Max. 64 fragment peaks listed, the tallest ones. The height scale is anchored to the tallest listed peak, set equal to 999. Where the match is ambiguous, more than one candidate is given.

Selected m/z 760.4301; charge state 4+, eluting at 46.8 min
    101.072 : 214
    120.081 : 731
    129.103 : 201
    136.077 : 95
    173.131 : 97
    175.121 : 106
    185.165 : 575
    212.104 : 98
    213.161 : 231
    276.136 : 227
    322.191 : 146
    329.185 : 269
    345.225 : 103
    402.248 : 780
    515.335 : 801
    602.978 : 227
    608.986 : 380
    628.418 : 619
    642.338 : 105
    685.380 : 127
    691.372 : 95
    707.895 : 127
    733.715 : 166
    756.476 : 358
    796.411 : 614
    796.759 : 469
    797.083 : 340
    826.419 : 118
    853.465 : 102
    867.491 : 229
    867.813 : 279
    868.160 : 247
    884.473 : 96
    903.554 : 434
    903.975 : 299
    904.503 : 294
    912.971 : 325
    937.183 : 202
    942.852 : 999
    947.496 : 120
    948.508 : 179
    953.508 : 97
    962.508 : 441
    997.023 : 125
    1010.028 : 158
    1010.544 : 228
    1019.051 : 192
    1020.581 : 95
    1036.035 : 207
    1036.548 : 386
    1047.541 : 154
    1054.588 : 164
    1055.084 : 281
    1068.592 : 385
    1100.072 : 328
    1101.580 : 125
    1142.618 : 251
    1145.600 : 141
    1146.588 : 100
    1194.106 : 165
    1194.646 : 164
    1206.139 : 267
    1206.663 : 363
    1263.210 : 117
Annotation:
175.12  y1+
345.23  y3+
402.25  y4+
515.34  y5+
628.42  y6+
756.48  y7+
903.55  y8+
867.49  y24+++
942.85  y26+++
213.16  b2+
1019.05  b19++
1068.59  b20++
1206.14  b22++
1263.21  y23-H2O++
1010.03  b19-H2O++
1010.54  b19-NH3++
185.17  a2+
276.14  internal FQ
101.07  Q immonium
120.08  F immonium
136.08  Y immonium
Proposed peptide: LVPEGVEGRVPYRGPLSETVFQLIGGLR (90%)
Modifications: none; Molecular formula: C138H224N38O39; Calculated monoisotopic mass: 3037.6713 Da; Mass error: +6.6 ppm; Matched intensity: 46%; Cleavages seen: 10 of 27; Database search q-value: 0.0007; From protein: Inosine-5'-monophosphate dehydrogenase (guaB, A0A1M6CIL3); Precursor neutral mass: 3037.691 Da; Order not fixed by the main ion series: L1-V2, P3-E4, G5-T19, G26-L27

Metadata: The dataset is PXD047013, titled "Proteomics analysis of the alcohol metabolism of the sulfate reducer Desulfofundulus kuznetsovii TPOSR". The sample was taken from Desulfofundulus sp. TPOSR. Protein cleavage by trypsin. Spectra were recorded on Orbitrap Exploris 480 using HCD fragmentation.